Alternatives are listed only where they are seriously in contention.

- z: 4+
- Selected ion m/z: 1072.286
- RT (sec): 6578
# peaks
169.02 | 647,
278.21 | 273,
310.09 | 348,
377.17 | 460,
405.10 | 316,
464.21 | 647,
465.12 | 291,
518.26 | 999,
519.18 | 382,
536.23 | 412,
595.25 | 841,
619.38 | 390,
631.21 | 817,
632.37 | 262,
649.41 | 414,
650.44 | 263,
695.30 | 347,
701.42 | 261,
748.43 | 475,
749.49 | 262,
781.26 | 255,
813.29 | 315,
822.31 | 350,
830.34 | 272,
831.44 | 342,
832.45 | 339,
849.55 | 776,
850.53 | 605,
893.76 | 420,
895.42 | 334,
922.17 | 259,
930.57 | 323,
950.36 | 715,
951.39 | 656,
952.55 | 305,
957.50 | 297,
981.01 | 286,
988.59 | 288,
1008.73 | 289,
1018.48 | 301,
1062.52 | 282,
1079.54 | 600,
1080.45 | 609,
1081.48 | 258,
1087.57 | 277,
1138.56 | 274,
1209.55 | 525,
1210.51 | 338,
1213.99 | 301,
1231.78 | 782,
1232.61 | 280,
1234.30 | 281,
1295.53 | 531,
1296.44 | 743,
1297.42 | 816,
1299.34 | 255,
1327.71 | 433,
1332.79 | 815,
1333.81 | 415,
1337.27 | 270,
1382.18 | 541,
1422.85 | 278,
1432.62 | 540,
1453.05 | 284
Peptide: EPPVLIVTPLEDQQVFVGDR(cit)VEMAVEVSEEGAQVMWMK
How sure: possible, 45%
Lower-ranked matches: EPPVLIVTPLEDQQVFVGDRVEMAVEVSEEGAQVMWMK picked at isotope +1 (unlikely, 25%); EPPVLIVTPLEDQ(deam)QVFVGDRVEMAVEVSEEGAQVMWMK (unlikely, 5%); EPPVLIVTPLEDQQ(deam)VFVGDRVEMAVEVSEEGAQVMWMK (unlikely, 5%)
Protein match: Myosin-binding protein C, fast-type (MYBPC2, Q14324); Position in protein: 343-380; Measured neutral mass: 4285.115 Da
Fragment ions (best match): 278.21 y2+, 464.21 y3+, 518.26 b5-H2O+, 519.18 b5-H2O+ 13C, 536.23 b5+, 595.25 y4+, 649.41 b6+, 748.43 b7+, 749.49 b7+ 13C, 822.31 y6+, 831.44 b8-H2O+, 849.55 b8+, 950.36 y8+, 1062.52 y9-NH3+, 1079.54 y9+, 1231.78 b22++, 1295.53 y11+, 1297.42 b23++, 1332.79 b24++, 1382.18 b25++

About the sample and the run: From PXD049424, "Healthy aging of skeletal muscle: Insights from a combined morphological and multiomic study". The origin of the sample is Homo sapiens. Experimental condition: material: skeletal muscle biopsy; clinical group: healthy (no neuromuscular disorder); extract: whole tissue protein lysate, tryptic digest. Proteolytic enzyme: trypsin. Acquired on Orbitrap Fusion Lumos with HCD. Fragment m/z values are accurate only to about 0.5.